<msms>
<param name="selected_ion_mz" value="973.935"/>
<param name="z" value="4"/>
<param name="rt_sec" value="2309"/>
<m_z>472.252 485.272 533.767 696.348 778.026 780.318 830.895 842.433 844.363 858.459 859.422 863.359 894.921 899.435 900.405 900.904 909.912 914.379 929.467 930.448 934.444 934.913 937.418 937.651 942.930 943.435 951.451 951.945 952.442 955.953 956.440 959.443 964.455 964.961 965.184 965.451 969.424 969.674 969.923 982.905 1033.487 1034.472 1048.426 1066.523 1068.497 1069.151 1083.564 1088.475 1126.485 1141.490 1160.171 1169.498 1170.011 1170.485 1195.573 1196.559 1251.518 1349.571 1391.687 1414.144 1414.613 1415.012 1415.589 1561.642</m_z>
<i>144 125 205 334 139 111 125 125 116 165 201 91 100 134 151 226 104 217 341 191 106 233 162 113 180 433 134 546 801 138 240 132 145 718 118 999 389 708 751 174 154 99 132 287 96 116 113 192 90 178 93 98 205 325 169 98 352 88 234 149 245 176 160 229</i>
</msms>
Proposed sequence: SAEETGDARPETAMDHEHMTAAYPVEHSQLETHSK - fairly confident, 90%
Theoretical neutral mass: 3891.7064 Da
Backbone bonds with an ion: 12 of 34
Order not fixed by the main ion series: S1-D7, A8-D15, H16-E17, T20-A22, P24-V25, Q29-E31, T32-K35
Marked peaks:
472.252 → y4
533.767 → y9++
696.348 → y12++
778.026 → y20+++
780.318 → b22+++
842.433 → y7
899.435 → y16++
914.379 → b17++
929.467 → y8
955.953 → y17-H2O++
956.440 → y17-NH3++
964.961 → y17++
969.424 → parent-H2O++++
969.674 → parent-NH3++++
969.923 → parent-NH3++++ isotope
982.905 → b18++
1033.487 → y18++
1048.426 → b19++
1066.523 → y9
1068.497 → y28+++
1195.573 → y10
1251.518 → b23++
1349.571 → b25++
1391.687 → y12
1561.642 → b15

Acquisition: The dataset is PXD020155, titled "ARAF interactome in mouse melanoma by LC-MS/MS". Species: Mus musculus. The sample: strain: NRAS-mutated mouse melanoma cells; material: cultured melanoma cells; medium: HAM F-12 with 10% fetal bovine serum; extract: anti-ARAF immunoprecipitation, on-bead tryptic digest. The sample was digested using trypsin. How were the spectra acquired? On Q Exactive HF-X, using HCD.